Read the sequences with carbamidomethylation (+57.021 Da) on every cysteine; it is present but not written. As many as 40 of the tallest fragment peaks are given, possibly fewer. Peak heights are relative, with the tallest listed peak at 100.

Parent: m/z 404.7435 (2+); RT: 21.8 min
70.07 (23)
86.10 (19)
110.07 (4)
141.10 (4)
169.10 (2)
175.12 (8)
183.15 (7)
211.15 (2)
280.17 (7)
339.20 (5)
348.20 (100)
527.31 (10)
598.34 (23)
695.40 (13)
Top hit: LPASHKR
Assignment confidence: near certain
Next best: none found
Calculated monoisotopic mass: 807.4715 Da | Precursor error: +1.1 ppm | Explained intensity: 97% | Bonds covered: 4 of 6 | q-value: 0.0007 | Order not shown by the fragments: S4-K6
Fragment annotation:
70.07 (23) = immonium P
86.10 (19) = immonium L/I
110.07 (4) = immonium H
141.10 (4) = int(PA-CO)
169.10 (2) = int(PA)
175.12 (8) = y1
183.15 (7) = a2
211.15 (2) = b2
280.17 (7) = unassigned
339.20 (5) = y6-H2O++
348.20 (100) = y6++
527.31 (10) = y4
598.34 (23) = y5
695.40 (13) = y6

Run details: Sample: Pseudomonas putida KT2440. Recorded for this sample: strain: PaW85 (KT2440 isogenic); material: whole cells; genotype: truA deletion; medium: M9 glucose + casamino acids; time: mid-log phase. enzyme=trypsin. The mass spectrometer was LTQ Orbitrap XL.